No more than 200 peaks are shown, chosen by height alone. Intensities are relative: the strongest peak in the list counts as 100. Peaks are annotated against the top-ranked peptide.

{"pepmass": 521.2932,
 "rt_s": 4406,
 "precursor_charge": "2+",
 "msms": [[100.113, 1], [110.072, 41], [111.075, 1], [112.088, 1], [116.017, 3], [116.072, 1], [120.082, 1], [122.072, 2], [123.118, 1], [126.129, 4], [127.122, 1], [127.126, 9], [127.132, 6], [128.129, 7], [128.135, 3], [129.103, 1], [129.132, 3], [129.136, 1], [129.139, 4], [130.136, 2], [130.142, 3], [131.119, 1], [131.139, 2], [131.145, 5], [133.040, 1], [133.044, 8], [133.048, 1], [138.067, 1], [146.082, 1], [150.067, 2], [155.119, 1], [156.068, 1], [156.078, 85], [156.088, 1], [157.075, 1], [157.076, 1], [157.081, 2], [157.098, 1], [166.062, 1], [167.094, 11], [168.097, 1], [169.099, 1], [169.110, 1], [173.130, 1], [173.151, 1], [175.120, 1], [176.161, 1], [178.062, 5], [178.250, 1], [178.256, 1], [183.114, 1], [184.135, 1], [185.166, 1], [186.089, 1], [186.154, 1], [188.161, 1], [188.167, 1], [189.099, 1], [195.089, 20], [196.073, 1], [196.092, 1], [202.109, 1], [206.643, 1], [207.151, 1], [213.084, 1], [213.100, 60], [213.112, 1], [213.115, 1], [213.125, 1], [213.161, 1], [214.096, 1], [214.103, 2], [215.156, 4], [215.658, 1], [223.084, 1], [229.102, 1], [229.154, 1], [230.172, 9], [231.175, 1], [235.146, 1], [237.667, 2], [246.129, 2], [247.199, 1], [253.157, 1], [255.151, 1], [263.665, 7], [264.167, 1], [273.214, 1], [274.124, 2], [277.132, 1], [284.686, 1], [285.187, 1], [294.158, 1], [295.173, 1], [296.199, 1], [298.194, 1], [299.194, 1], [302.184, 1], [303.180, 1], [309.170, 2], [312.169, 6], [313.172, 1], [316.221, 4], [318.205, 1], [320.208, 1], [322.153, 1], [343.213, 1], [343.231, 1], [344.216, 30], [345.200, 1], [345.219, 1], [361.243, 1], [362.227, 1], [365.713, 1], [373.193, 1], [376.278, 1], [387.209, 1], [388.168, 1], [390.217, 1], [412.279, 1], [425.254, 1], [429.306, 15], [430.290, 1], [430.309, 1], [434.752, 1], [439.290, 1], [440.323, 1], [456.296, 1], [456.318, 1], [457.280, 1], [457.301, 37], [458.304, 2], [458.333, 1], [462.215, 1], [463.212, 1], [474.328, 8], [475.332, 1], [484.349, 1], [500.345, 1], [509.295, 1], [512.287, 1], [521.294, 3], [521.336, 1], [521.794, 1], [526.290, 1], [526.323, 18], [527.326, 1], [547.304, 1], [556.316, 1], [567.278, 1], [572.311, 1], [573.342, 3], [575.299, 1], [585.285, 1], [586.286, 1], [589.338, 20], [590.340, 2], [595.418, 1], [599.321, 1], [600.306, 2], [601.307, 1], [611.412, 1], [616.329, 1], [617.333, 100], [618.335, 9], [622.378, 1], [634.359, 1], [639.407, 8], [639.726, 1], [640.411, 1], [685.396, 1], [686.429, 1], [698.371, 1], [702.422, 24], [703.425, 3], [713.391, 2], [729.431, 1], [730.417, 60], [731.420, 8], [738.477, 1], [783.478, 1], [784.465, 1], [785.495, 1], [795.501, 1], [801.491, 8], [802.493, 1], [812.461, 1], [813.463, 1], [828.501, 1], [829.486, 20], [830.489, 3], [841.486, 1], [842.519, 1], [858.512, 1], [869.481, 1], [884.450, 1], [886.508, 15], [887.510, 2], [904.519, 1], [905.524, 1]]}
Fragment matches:
156.08 → y1 +H
213.10 → y2 +G
312.17 → y3 +V
425.25 → y4 +L
585.29 → y5 +C[Carbamidomethyl]
698.37 → y6 +I
344.22 → b1 +[TMT6plex]-N
457.30 → b2 +I
617.33 → b3 +C[Carbamidomethyl]
730.42 → b4 +L
829.49 → b5 +V
886.51 → b6 +G
138.07 → y1-H2O
195.09 → y2-H2O
294.16 → y3-H2O
439.29 → b2-H2O
599.32 → b3-H2O
600.31 → b3-NH3
713.39 → b4-NH3
812.46 → b5-NH3
869.48 → b6-NH3
316.22 → a1
429.31 → a2
589.34 → a3
702.42 → a4
801.49 → a5
858.51 → a6
512.29 → p-H2O^2
521.29 → p^2
129.10 → int(VG-CO)
157.10 → int(VG)
185.17 → int(LV-CO)
213.16 → int(LV)
246.13 → int(IC[Carbamidomethyl]-CO)
274.12 → int(IC[Carbamidomethyl])
373.19 → int(C[Carbamidomethyl]LV)
387.21 → int(IC[Carbamidomethyl]L)
110.07 → Imm-H
133.04 → Imm-C(cam)
230.17 → cleaved tag
126.13 → tag reporter
127.12 → tag reporter
127.13 → tag reporter
127.13 → tag reporter
128.13 → tag reporter
128.14 → tag reporter
129.13 → tag reporter
129.14 → tag reporter
129.14 → tag reporter
130.14 → tag reporter
130.14 → tag reporter
131.14 → tag reporter
131.15 → tag reporter
111.08 → Imm-H isotope
196.09 → y2-H2O isotope
231.18 → cleaved tag isotope
313.17 → y3 isotope
345.22 → b1 isotope
430.31 → a2 isotope
458.30 → b2 isotope
521.79 → p^2 isotope
586.29 → y5 isotope
590.34 → a3 isotope
601.31 → b3-NH3 isotope
618.34 → b3 isotope
703.43 → a4 isotope
731.42 → b4 isotope
802.49 → a5 isotope
813.46 → b5-NH3 isotope
830.49 → b5 isotope
887.51 → b6 isotope
Sequence: [TMT6plex]-NIC[Carbamidomethyl]LVGH, probability 0.99
PTMs: a TMT 6/10/11-plex tag on the N-terminus and carbamidomethylation on C3
Molecular formula: C42[13C]4H77N12[15N]O12S
Calculated mass: 1040.5640 Da
Backbone bonds with an ion: 6 of 6
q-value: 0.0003
Protein match: Elongation factor G (Dhaf_2972, B8FYS2)
Position in protein: 11-17
Protein's organism: Desulfitobacterium hafniense
Observed mass: 1040.572 Da
Residues whose order the peaks leave open: none

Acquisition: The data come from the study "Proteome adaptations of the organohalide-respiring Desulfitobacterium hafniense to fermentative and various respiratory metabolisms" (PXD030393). Material from Desulfitobacterium hafniense DCB-2 was analysed. Proteins were subjected to digestion with trypsin. The peptide ions were fragmented by HCD; the mass spectrometer was Orbitrap Fusion Lumos.